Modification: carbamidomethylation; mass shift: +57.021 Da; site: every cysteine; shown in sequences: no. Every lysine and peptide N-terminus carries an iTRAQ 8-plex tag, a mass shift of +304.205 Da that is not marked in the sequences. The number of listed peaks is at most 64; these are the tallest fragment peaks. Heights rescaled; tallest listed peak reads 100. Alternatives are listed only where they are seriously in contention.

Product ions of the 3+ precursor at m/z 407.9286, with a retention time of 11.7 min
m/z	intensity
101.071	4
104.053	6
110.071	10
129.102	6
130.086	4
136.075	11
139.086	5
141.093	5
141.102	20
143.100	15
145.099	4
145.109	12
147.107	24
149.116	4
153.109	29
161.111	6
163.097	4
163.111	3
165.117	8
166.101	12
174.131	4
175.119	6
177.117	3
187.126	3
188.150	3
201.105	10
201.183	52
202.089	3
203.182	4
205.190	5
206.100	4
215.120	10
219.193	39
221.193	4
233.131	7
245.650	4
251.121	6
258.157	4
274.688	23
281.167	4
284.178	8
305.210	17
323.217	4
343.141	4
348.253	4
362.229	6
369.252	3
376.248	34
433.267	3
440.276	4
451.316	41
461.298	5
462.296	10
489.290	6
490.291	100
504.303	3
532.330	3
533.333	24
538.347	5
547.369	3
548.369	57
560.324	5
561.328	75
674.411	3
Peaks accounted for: 451.316: y1+, 548.369: y2+, 274.688: y2++, 362.229: b1+, 433.267: b2+, 504.303: b3+, 561.328: b4+, 674.411: b5+, 533.333: a4+, 305.210: cleaved tag
Candidates: {"GAAGLPK": 0.99}
Modifications: only the fixed ones
Molecular formula: C41[13C]14H96N14[15N]2O14
Calculated monoisotopic mass: 1220.7702 Da
Precursor error: -5.1 ppm
Share of listed intensity explained: 31%
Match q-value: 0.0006
Observed mass: 1220.764 Da
Order not shown by the fragments: none

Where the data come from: Protein digestion was performed with trypsin. Mass spectrometer: Q Exactive.